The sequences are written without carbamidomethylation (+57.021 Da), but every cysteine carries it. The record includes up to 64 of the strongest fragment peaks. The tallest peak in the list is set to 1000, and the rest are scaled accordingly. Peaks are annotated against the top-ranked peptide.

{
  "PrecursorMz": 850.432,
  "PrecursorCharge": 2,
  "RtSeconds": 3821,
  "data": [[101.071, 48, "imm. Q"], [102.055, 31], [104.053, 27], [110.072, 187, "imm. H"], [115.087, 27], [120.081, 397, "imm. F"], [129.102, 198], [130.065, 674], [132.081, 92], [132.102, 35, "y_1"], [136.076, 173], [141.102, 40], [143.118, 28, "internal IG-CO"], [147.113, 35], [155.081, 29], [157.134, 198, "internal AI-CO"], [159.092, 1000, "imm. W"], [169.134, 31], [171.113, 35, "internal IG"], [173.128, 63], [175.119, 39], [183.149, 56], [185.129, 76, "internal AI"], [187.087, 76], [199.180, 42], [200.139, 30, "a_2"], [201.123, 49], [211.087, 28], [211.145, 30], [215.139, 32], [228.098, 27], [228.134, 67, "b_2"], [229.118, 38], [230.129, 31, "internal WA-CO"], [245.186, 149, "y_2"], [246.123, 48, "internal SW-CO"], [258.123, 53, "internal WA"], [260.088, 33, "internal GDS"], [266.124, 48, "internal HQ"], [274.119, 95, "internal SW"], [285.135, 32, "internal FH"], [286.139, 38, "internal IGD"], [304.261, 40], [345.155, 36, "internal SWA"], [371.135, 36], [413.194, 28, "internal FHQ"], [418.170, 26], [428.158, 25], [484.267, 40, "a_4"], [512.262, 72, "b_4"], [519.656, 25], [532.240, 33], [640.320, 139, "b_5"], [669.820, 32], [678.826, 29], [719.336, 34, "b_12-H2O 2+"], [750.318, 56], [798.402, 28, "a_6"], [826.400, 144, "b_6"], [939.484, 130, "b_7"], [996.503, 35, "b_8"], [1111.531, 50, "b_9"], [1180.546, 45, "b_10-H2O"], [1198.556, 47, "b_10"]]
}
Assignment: INFHQWIGDSWAIL
Posterior probability: 99%
Also possible: -
Modifications: none; Elemental formula: C82H114N20O20; Theoretical neutral mass: 1698.8518 Da; Bonds covered: 10 of 13; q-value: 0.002; Neutral mass: 1698.849 Da; Peptide ends: one end was not made by the enzyme; Stretches of unproven order: I1-N2, F3-H4, W11-A12

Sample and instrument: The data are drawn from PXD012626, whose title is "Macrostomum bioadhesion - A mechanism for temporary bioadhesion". The sample is from Macrostomum lignano. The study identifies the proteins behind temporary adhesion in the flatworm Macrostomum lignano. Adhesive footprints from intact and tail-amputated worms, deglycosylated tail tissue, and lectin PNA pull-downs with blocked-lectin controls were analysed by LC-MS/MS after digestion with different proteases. Conditions of this sample: strain: DV1. Peptides were produced with trypsin as the protease. Acquired on Q Exactive with HCD.